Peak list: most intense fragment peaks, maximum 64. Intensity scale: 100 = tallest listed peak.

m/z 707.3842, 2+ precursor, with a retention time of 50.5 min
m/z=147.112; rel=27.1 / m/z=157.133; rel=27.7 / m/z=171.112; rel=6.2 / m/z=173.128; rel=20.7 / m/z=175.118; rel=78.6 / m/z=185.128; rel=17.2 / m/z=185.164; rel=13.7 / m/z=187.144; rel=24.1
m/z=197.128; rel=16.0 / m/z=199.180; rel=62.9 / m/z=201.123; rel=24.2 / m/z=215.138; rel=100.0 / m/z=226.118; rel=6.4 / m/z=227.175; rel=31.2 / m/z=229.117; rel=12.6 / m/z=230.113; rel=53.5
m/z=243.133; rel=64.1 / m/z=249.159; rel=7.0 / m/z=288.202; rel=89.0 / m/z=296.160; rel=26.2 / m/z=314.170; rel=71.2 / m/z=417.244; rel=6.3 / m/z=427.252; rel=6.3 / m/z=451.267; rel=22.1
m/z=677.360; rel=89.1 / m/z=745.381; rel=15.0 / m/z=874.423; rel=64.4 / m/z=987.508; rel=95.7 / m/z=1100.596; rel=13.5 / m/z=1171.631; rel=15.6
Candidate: EIAIIEQEAAQAK (prob. 99%)
PTMs: none; Calculated monoisotopic mass: 1412.7511 Da; Share of listed intensity explained: 60%; Bond coverage: 7 of 12; Observed mass: 1412.754 Da; Order taken from the database: E1-I2, Q7-A9, A10-A12
Matched peaks:
147.112	y1
417.244	y4
745.381	y7
874.423	y8
987.508	y9
1100.596	y10
1171.631	y11
243.133	b2
314.170	b3
427.252	b4
201.123	y2-NH3
296.160	b3-H2O
215.138	a2
157.133	int. IA-CO
185.128	int. IA
199.180	int. II-CO
227.175	int. II

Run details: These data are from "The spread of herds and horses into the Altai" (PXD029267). Proteins were cut into peptides with trypsin. MS/MS acquired on Q Exactive HF.